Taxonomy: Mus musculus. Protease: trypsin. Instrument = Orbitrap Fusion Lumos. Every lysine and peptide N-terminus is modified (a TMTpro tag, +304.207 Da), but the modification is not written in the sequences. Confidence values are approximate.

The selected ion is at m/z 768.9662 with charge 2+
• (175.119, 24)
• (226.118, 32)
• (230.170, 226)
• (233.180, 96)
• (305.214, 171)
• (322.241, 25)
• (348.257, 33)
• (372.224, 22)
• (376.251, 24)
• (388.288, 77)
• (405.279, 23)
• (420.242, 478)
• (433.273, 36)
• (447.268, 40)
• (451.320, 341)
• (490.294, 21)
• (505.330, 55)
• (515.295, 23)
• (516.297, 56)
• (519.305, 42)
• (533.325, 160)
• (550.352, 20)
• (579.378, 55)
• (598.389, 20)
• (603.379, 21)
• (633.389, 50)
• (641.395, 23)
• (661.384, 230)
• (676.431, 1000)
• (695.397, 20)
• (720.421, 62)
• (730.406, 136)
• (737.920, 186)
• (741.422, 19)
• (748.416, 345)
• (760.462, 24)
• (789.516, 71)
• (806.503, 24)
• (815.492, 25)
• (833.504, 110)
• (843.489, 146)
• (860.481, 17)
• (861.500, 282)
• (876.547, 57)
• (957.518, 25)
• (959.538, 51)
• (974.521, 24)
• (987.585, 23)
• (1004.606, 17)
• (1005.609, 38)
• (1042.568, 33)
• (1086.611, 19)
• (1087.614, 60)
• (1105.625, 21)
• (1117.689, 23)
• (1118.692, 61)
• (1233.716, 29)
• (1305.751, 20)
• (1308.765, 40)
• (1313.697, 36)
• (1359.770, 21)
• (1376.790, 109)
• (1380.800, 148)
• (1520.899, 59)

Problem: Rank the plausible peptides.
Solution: DIQSLPQK
P(correct): 99%

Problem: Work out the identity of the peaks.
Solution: 676.43 is y3, 420.24 is b1, 748.42 is b4, 451.32 is y1, 861.50 is b5, 661.38 is b3, 305.21 is whole tag, 533.33 is b2, 843.49 is b5-H2O, 730.41 is b4-H2O, 833.50 is a5, 789.52 is y4, 720.42 is a4, 876.55 is y5, 505.33 is a2, 579.38 is y2, 633.39 is a3, 226.12 is int PQ, 987.59 is y6-NH3, 1117.69 is y7, 1086.61 is b7, 1004.61 is y6

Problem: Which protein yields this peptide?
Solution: EH domain-containing protein 4 (Ehd4, Q9EQP2), residues 284 to 291.

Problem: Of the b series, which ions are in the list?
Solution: b1, b2, b3, b4, b5 and b7.

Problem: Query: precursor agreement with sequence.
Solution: The theoretical value, m/z 768.9657, yields a relative error of +0.7 ppm.

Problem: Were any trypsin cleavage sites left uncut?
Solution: No.